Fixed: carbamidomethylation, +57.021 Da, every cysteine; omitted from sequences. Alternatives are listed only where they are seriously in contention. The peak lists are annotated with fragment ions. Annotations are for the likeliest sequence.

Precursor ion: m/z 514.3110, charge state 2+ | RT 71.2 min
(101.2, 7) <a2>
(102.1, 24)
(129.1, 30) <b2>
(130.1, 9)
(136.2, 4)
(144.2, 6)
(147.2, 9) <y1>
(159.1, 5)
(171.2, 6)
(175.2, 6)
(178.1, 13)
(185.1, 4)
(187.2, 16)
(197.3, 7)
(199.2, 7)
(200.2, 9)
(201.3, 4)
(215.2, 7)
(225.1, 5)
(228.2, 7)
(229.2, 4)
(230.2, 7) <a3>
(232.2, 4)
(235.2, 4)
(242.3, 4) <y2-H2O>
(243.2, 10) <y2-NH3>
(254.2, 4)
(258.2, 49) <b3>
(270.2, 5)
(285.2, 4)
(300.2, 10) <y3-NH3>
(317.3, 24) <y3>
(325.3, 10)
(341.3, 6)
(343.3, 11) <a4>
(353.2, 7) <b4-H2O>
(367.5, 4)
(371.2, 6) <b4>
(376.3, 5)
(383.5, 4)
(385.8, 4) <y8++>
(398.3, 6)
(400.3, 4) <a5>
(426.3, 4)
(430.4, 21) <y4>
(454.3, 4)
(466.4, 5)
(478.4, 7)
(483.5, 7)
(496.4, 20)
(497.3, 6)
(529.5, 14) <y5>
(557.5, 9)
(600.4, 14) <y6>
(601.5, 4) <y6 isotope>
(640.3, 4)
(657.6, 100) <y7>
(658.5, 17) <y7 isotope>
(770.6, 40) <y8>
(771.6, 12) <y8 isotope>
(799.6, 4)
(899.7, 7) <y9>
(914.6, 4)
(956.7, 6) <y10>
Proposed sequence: AGELGAVIGLK
Confidence in the match: almost certain
Formula: C46H82N12O14 | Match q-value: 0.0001 | Observed mass: 1026.607 Da

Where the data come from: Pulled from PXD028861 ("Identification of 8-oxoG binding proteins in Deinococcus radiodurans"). Taxon: Deinococcus radiodurans R1 = ATCC 13939 = DSM 20539. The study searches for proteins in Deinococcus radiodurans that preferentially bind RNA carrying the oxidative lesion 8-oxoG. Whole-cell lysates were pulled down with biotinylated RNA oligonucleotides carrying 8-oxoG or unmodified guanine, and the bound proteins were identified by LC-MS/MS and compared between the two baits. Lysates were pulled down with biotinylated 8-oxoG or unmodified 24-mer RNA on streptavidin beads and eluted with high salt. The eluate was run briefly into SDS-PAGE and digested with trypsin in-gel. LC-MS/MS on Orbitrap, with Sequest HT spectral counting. Conditions of this sample: strain: R1 (ATCC 13939); material: whole-cell lysate; genotype: wild type; treatment: 8-oxoG-modified RNA bait; medium: TGY; time: harvested at OD600 0.8; extract: RNA affinity pull-down eluate. The protease here was trypsin. Ion dissociation was performed by HCD. Fragment tolerance: 0.5 m/z.